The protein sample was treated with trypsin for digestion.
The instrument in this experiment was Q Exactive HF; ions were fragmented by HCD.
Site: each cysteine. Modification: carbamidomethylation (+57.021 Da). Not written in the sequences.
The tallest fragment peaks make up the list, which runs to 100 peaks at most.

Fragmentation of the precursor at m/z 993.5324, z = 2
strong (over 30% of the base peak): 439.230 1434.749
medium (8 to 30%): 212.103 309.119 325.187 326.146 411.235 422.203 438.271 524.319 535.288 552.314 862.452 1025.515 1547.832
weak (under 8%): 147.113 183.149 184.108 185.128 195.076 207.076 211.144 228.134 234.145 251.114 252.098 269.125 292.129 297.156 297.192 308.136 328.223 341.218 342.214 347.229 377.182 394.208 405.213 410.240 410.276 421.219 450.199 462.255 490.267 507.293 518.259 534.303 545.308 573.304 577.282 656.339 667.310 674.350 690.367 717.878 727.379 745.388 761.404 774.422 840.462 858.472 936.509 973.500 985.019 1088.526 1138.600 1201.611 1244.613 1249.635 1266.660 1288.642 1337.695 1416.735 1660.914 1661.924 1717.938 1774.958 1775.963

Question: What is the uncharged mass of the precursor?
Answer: Taking the proton mass 1.00728 off the m/z and then multiplying by 2 gives 1985.050 Da.

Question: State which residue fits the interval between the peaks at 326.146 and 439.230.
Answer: A residue mass of 113.084, that of leucine or isoleucine (L/I), matches the observed gap of 113.084.

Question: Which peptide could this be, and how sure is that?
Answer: NPGGLIPAQLYTALDDLSK
Confidence: 99%

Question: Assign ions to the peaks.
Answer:
- 147.113: y1+
- 234.145: y2+
- 347.229: y3+
- 462.255: y4+
- 577.282: y5+
- 690.367: y6+
- 761.404: y7+
- 862.452: y8+
- 1025.515: y9+
- 1138.600: y10+
- 1266.660: y11+
- 1337.695: y12+
- 1434.749: y13+
- 717.878: y13++
- 1547.832: y14+
- 774.422: y14++
- 1660.914: y15+
- 1717.938: y16+
- 1774.958: y17+
- 936.509: y18++
- 212.103: b2+
- 269.125: b3+
- 326.146: b4+
- 439.230: b5+
- 552.314: b6+
- 1249.635: y11-NH3+
- 1416.735: y13-H2O+
- 195.076: b2-NH3+
- 251.114: b3-H2O+
- 252.098: b3-NH3+
- 308.136: b4-H2O+
- 309.119: b4-NH3+
- 421.219: b5-H2O+
- 422.203: b5-NH3+
- 534.303: b6-H2O+
- 535.288: b6-NH3+
- 184.108: a2+
- 411.235: a5+
- 524.319: a6+
- 985.019: prec-NH3++
- 183.149: internal-IP-CO
- 185.128: internal-AL
- 211.144: internal-IP
- 228.134: internal-GGL
- 297.156: internal-PAQ
- 325.187: internal-PGGL
- 341.218: internal-GGLI
- 405.213: internal-QLY
- 410.240: internal-IPAQ
- 438.271: internal-PGGLI
- 573.304: internal-PAQLY
- 674.350: internal-PAQLYT
- 1661.924: y15+ 13C
- 1775.963: y17+ 13C

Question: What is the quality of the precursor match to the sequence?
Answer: The computed m/z is 993.5308; the error is therefore +1.7 ppm.

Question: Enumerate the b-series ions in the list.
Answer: b2, b3, b4, b5 and b6.

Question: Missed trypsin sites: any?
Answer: No missed cleavages.

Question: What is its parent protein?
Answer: Sulfite reductase [ferredoxin] (sir, P72854), residues 78 to 96.